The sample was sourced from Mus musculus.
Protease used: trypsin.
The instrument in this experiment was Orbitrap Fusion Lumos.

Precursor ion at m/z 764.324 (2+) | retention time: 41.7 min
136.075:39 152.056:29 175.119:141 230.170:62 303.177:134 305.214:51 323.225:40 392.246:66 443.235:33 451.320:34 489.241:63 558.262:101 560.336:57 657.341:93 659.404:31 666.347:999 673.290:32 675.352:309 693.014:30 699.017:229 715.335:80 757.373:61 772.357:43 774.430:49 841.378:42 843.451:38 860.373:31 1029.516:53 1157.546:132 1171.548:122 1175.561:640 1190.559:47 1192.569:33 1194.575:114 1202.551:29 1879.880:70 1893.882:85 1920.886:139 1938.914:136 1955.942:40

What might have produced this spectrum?
1. [TMTpro]-SVS[Phospho]VDS[Phospho]GEQR (confidence 0.98)

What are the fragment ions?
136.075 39 none
152.056 29 none
175.119 141 y1
230.170 62 none
303.177 134 y2
305.214 51 cleaved tag
323.225 40 none
392.246 66 b1
443.235 33 none
451.320 34 none
489.241 63 y4
558.262 101 y5-H3PO4
560.336 57 b3-H3PO4
657.341 93 none
659.404 31 b4-H3PO4
666.347 999 none
673.290 32 y6-H3PO4
675.352 309 none
693.014 30 none
699.017 229 none
715.335 80 precursor-H3PO4++
757.373 61 b4
772.357 43 y7-H3PO4
774.430 49 b5-H3PO4
841.378 42 none
843.451 38 none
860.373 31 none
1029.516 53 none
1157.546 132 none
1171.548 122 none
1175.561 640 none
1190.559 47 none
1192.569 33 none
1194.575 114 none
1202.551 29 none
1879.880 70 none
1893.882 85 none
1920.886 139 none
1938.914 136 none
1955.942 40 none

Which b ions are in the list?
b1 and b4.

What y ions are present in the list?
y1, y2 and y4.